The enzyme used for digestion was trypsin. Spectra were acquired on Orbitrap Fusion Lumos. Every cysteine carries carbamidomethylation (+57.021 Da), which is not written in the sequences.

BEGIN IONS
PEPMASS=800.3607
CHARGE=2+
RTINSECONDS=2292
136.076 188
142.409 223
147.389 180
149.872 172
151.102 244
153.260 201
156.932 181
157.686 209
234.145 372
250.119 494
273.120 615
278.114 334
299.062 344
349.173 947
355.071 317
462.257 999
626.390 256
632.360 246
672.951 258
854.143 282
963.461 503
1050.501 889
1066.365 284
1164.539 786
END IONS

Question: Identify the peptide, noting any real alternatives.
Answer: ASNYNSDTDAVIDSK (confidence 0.99)

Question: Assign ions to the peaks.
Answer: 136.076 imm(Y), 234.145 y2, 250.119 internal NY-28, 273.120 b3, 278.114 internal NY, 349.173 y3, 462.257 y4, 632.360 y6, 963.461 y9, 1050.501 y10, 1164.539 y11

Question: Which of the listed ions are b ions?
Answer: b3.

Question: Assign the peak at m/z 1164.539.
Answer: The ion y11 gives the peak at m/z 1164.539; it corresponds to the last 11 residues (NSDTDAVIDSK), charge 1+.

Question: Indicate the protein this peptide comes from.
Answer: Plasmodium RESA N-terminal domain-containing protein (PBANKA_1229000, A0A509AMG6), residues 966 to 980.